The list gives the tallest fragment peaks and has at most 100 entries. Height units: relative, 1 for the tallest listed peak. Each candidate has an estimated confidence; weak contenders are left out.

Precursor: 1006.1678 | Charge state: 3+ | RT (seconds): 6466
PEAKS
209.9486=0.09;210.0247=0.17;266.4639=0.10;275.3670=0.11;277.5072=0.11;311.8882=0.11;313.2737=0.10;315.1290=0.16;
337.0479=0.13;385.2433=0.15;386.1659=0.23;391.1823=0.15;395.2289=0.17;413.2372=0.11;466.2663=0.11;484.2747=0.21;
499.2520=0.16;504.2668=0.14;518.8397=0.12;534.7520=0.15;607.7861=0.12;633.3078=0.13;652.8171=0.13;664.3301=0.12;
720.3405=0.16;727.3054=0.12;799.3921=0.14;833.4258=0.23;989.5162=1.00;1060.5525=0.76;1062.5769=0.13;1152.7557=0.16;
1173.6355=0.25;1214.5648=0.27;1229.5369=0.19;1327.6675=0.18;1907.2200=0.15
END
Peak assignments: 315.1290 int QAD, 385.2433 a4, 386.1659 int AQAD, 391.1823 y3, 395.2289 b4-H2O, 413.2372 b4, 466.2663 b5-H2O, 484.2747 b5, 504.2668 y4, 633.3078 y5, 720.3405 y6, 833.4258 y7, 989.5162 y9, 1060.5525 y10, 1173.6355 y11, 1214.5648 b11
Match: ELGLAPEDNFQLAQADMLAGVISELEDK
Match confidence: highly likely, 90%
Not ruled out: n/a
Modified residues: none
Error: +2.3 ppm
Share of listed intensity explained: 60%
Species: Porites lobata
Neutral mass: 3015.482 Da
Residues whose order the peaks leave open: E1-L4, P6-Q11, L12-M17, G20-V21, E26-K28

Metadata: This one is from Porites lobata. Experimental condition: material: coral fragment; extract: host S9 post-mitochondrial protein fraction, tryptic digest. The peptides result from digestion with trypsin. Run on Q Exactive, fragmented with HCD.